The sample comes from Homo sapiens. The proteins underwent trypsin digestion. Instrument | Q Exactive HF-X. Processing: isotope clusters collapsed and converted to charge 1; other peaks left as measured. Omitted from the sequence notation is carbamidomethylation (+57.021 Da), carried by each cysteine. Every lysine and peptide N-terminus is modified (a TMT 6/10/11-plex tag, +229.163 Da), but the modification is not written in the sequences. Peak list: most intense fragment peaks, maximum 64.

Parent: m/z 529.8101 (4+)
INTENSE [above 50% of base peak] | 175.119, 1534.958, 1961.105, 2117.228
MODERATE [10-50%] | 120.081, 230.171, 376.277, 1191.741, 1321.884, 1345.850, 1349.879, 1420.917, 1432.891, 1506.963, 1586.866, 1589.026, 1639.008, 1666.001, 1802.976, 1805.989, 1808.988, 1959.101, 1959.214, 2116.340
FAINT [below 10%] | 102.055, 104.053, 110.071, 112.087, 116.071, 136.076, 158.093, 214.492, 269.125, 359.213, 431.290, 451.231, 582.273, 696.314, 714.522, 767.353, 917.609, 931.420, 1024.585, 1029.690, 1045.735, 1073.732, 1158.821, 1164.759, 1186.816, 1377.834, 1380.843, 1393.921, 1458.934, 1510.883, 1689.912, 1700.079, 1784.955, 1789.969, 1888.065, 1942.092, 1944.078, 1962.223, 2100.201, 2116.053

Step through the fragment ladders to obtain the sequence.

Precursor at m/z 529.8101 and 4+, hence neutral mass 2115.211 Da.

Starting from water plus a proton (19.018), the y series reads from the C-terminus:
y1 175.119: +156.101 = R
y3 451.231: +276.112 = a gap, perhaps E + F
y4 582.273: +131.042 = M
y5 696.314: +114.041 = N
y6 767.353: +71.039 = A
Step from the last y ion to MH+: 1348.87 = a stretch of undetermined residues

Reading the b ions from the N-terminus, with a proton (1.007) as the start:
b1 359.213: +358.206 = E with the terminal +229.16
b3 1073.732: +714.519 = perhaps K(+229.16) + K(+229.16)
b4 1186.816: +113.084 = L/I
b5 1349.879: +163.063 = Y
b6 1420.917: +71.038 = A
b7 1534.958: +114.041 = N
b8 1666.001: +131.043 = M
Last b -> MH+ - H2O (whole peptide): 432.21 = a stretch of undetermined residues

Putting the steps together: E<gap 714.519>LYANM<gap 276.112>R. This is not a full sequence. Mass does not tell L from I, so L stands for either.

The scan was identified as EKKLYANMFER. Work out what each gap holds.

- K(+229.16)K(+229.16): calculated 714.516, observed 714.519
- FE: calculated 276.111, observed 276.112
Total: 2115.212 Da calculated, 2115.211 Da from the precursor.

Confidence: 0.99
Explained peaks: 175.119: y1 +R, 451.231: y3 +FE, 582.273: y4 +M, 696.314: y5 +N, 767.353: y6 +A, 359.213: b1 +E, 1073.732: b3 +KK, 1186.816: b4 +L, 1349.879: b5 +Y, 1420.917: b6 +A, 1534.958: b7 +N, 1666.001: b8 +M, 158.093: y1-17, 1045.735: a3, 1158.821: a4, 1321.884: a5, 1506.963: a7, 102.055: E immonium, 104.053: M immonium, 112.087: R-17 immonium, 120.081: F immonium, 136.076: Y immonium, 230.171: cleaved tag